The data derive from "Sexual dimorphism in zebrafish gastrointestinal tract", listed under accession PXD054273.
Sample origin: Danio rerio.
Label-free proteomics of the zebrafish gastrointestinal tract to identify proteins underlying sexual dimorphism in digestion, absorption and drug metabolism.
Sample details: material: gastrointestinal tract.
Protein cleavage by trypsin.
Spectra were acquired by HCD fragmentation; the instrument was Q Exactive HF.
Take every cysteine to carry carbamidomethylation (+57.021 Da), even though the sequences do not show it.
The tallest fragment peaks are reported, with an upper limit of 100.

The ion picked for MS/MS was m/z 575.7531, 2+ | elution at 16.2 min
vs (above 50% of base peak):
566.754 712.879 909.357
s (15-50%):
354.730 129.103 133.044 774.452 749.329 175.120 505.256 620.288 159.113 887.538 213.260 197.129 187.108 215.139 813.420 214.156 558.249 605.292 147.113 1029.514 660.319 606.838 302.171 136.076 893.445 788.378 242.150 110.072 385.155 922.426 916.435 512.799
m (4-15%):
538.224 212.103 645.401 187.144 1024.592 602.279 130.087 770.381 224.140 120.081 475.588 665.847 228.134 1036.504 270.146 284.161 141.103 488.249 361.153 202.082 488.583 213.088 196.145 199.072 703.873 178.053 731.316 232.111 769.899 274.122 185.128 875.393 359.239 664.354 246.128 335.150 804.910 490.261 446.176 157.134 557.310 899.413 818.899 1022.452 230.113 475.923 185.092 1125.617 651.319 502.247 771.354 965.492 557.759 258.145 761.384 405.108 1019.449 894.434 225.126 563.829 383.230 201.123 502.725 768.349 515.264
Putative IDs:
1. QLCEN[+0.9840]GLCR (99%)
Error: +0.8 ppm
Matched intensity: 28%
Bond coverage: 7 of 8
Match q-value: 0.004
Protein match: Fibrillin-1 (fbn1, A0AC58HW06)
Residues: 815-823
Order not shown by the fragments: G6-L7
Ion assignments: 133.044 imm(C(cam)) | 175.120 y1 | 214.156 a2 | 224.140 b2-H2O | 225.126 b2-NH3 | 242.150 b2 | 335.150 y2 | 385.155 b3-NH3 | 405.108 CEN[+0.9840] internal | 446.176 y7-H2O(2+) | 502.725 y8-H2O(2+) | 505.256 y4 | 566.754 p-H2O(2+) | 620.288 y5 | 731.316 y6-H2O | 749.329 y6 | 909.357 y7 | 1022.452 y8